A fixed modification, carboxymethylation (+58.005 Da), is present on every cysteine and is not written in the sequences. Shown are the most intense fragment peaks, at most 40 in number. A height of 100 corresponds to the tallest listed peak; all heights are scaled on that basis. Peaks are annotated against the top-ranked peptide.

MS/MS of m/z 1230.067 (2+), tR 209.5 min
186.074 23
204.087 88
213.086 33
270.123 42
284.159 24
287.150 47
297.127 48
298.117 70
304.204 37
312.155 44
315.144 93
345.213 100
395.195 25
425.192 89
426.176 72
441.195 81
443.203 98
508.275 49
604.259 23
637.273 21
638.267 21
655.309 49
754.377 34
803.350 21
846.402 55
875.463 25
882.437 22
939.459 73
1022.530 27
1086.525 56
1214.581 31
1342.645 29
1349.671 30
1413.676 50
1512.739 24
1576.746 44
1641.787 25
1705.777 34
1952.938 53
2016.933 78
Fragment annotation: [(345.213, "y3 +PTK"), (508.275, "y4 +Y"), (655.309, "y5 +M(+15.99)"), (754.377, "y6 +V"), (882.437, "y8 +GA"), (939.459, "y9 +G"), (1086.525, "y10 +F"), (1214.581, "y11 +Q"), (1342.645, "y12 +Q"), (1413.676, "y13 +A"), (1576.746, "y14 +Y"), (2016.933, "y18"), (315.144, "b2 +QW"), (443.203, "b3 +Q"), (875.463, "y9-CH4SO"), (1022.530, "y10-CH4SO"), (1512.739, "y14-CH4SO"), (1641.787, "y15-CH4SO"), (1952.938, "y18-CH4SO"), (298.117, "b2-NH3"), (425.192, "b3-H2O"), (426.176, "b3-NH3"), (637.273, "b5-H2O"), (287.150, "a2"), (213.086, "internal PD"), (312.155, "internal PDV"), (441.195, "internal PDVE"), (604.259, "internal PDVEY")]
Top hit: QWQPDVEYAQQFGGAVM(+15.99)YPTK, near certain, 99%
Molecular formula: C112H159N27O34S | Precursor neutral mass: 2458.119 Da | Residues the ladder does not order: Q1-W2, P4-E7, G14-A15, P19-K21

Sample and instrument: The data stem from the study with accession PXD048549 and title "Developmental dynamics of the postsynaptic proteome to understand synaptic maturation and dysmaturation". Species in the dataset: Callithrix jacchus and Mus musculus. The sample: health: normal; time: adult; extract: postsynaptic density fraction. The protease used was trypsin. Spectra from Q Exactive HF-X, fragmentation method HCD.